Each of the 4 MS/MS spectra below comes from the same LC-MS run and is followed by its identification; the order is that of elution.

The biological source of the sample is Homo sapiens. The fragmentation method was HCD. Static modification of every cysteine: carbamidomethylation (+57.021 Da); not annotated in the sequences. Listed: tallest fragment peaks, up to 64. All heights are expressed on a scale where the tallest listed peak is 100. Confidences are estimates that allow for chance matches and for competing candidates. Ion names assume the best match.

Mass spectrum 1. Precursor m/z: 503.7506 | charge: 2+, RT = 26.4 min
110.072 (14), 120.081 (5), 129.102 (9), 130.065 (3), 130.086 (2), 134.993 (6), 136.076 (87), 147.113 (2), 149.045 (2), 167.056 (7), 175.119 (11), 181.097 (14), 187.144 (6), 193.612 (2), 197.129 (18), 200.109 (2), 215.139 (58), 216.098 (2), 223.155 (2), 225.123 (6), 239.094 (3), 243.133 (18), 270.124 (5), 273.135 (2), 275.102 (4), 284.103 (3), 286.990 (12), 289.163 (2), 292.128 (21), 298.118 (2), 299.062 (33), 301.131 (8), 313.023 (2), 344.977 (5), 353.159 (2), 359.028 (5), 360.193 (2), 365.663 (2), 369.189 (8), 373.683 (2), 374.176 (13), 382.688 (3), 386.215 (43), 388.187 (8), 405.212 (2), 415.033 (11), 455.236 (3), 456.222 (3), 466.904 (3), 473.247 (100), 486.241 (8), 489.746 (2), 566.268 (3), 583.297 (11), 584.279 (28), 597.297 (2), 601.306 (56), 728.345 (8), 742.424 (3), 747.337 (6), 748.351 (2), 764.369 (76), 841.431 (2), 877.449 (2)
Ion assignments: 473.247 = y4; 136.076 = Imm-Y; 764.369 = y6; 215.139 = a2; 601.306 = y5; 386.215 = y3; 584.279 = y5-NH3; 292.128 = int YQ; 243.133 = b2; 374.176 = y6-NH3++; 583.297 = y5-H2O; 175.119 = y1; 369.189 = y3-NH3; 388.187 = b3-H2O; 225.123 = b2-H2O; 747.337 = y6-NH3; 455.236 = y4-H2O; 382.688 = y6++; 456.222 = y4-NH3; 877.449 = y7; 216.098 = int QS; 289.163 = y2; 405.212 = int LYQ; 373.683 = y6-H2O++
Proposed peptide: Q[Deamidated]LYQSPNR (0.99)
Stretches of unproven order: none

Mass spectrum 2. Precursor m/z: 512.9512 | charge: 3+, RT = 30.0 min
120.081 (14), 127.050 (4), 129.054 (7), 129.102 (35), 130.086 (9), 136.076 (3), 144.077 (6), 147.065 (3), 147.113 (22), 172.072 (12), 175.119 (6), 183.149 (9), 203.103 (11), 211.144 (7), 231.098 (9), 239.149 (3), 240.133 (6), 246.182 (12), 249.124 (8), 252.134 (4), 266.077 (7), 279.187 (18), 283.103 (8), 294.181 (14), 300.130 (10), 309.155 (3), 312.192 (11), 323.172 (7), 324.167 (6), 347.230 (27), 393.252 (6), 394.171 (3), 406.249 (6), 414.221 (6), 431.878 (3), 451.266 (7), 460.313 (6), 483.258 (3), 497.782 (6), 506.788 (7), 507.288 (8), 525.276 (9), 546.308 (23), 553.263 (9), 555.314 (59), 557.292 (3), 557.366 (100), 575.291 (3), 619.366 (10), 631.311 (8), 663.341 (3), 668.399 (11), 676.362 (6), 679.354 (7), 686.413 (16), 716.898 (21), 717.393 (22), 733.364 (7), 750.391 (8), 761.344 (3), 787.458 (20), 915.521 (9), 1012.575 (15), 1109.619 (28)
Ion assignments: 557.366 = y5; 555.314 = y11++; 129.102 = y1-H2O; 1109.619 = y11; 347.230 = y3; 546.308 = y11-H2O++; 147.113 = y1; 787.458 = y7; 279.187 = y5++; 686.413 = y6; 1012.575 = y10; 294.181 = int PIT-H2O; 246.182 = y2; 172.072 = b2; 203.103 = int TE-CO; 668.399 = y6-H2O; 312.192 = int PIT; 619.366 = y12++; 300.130 = b3; 915.521 = y9; 525.276 = b5; 130.086 = y1-NH3; 231.098 = int TE; 553.263 = int PPGATE; 183.149 = int PI-CO; 750.391 = b8; 283.103 = b3-NH3; 507.288 = y10++ M+1; 211.144 = int PI; 506.788 = y10++; 323.172 = int PPGA; 733.364 = b8-NH3; 679.354 = b7; 451.266 = int QKPP; 497.782 = y10-H2O++; 460.313 = y4; 144.077 = a2; 252.134 = int PPG
Proposed peptide: NGQKPPGATEPITVK (0.99)
Stretches of unproven order: N1-G2

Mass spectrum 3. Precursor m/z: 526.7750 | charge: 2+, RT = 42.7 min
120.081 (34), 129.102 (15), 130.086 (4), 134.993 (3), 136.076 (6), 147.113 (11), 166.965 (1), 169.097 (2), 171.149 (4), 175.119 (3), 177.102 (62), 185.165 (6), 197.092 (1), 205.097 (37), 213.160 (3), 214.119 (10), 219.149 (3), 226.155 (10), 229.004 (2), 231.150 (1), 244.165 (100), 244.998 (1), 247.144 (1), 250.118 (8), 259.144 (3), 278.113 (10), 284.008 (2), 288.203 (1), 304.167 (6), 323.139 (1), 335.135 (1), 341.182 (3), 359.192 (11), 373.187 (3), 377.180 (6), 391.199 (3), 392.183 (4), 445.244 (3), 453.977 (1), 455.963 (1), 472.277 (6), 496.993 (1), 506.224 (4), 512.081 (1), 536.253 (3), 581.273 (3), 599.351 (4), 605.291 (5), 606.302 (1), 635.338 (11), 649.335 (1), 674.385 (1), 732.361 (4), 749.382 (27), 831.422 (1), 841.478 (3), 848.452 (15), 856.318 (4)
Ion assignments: 244.165 = y2; 177.102 = a2; 205.097 = b2; 120.081 = Imm-F; 749.382 = y6; 848.452 = y7; 129.102 = y1-H2O; 147.113 = y1; 359.192 = y3; 635.338 = y5; 278.113 = int NY; 214.119 = int VN; 226.155 = y2-H2O; 250.118 = int NY-CO; 136.076 = Imm-Y; 377.180 = int VNY; 304.167 = b3; 472.277 = y4; 130.086 = y1-NH3; 506.224 = int NYID; 392.183 = int YID; 732.361 = y6-NH3; 219.149 = int FV-CO; 391.199 = int NYI; 581.273 = b5; 341.182 = y3-H2O; 831.422 = y7-NH3; 247.144 = int FV
Proposed peptide: GFVNYIDPK (0.99)
Stretches of unproven order: G1-F2

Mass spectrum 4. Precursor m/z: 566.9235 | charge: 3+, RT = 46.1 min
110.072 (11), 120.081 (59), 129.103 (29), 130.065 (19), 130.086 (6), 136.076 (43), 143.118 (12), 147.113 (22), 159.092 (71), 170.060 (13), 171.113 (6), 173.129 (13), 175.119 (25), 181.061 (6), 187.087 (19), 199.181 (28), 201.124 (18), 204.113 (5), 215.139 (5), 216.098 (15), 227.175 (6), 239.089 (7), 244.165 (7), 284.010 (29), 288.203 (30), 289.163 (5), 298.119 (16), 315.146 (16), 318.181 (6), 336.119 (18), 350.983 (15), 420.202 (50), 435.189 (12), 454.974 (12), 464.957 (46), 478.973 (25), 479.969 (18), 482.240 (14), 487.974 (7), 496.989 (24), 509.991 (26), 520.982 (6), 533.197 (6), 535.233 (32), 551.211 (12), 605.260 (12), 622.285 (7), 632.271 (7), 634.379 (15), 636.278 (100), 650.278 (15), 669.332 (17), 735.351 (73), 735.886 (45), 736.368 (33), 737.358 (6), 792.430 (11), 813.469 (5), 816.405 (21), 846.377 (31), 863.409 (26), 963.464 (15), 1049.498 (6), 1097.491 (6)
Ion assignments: 636.278 = y5; 735.351 = y6; 159.092 = Imm-W; 420.202 = y3; 136.076 = Imm-Y; 535.233 = y4; 846.377 = y7-NH3; 863.409 = y7; 175.119 = y1; 336.119 = int DGY; 216.098 = b2; 650.278 = b6; 551.211 = b5; 435.189 = int DGYV; 632.271 = b6-H2O; 622.285 = a6; 533.197 = b5-H2O; 1049.498 = y8; 289.163 = y2
Proposed peptide: SQDGYVWQVTDMNR (0.99)
Stretches of unproven order: S1-Q2, D3-Y5
Looks chimeric with: GLFFEHDLR, charge 2, m/z 567.29; its peaks: 171.113 = b2; 288.203 = y2; 318.181 = b3; 669.332 = y5; 816.405 = y6; 963.464 = y7